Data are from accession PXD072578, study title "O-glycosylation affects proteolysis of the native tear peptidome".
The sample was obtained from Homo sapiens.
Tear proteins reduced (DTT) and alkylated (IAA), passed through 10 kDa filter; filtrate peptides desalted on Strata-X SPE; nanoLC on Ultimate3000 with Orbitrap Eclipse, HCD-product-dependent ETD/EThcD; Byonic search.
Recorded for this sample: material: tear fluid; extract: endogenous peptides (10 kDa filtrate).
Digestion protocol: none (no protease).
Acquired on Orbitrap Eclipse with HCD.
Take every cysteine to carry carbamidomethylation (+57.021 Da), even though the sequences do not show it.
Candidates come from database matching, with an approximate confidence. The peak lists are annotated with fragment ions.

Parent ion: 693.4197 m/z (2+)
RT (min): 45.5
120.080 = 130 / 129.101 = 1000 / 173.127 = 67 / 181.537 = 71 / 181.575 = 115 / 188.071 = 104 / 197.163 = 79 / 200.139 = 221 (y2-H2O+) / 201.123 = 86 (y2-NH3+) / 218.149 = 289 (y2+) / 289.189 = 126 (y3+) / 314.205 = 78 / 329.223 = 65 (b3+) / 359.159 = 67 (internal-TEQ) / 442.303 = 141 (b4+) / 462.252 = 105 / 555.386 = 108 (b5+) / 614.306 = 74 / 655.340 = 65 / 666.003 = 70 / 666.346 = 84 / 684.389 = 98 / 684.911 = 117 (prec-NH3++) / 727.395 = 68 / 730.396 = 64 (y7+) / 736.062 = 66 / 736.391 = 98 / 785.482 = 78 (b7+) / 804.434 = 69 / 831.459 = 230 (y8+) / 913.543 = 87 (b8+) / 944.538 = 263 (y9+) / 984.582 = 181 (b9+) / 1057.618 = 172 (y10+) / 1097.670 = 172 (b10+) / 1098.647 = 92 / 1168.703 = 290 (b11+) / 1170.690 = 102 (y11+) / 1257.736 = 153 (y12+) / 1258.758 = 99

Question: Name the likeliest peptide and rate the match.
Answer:
1) KSILLTEQALAKA (99%)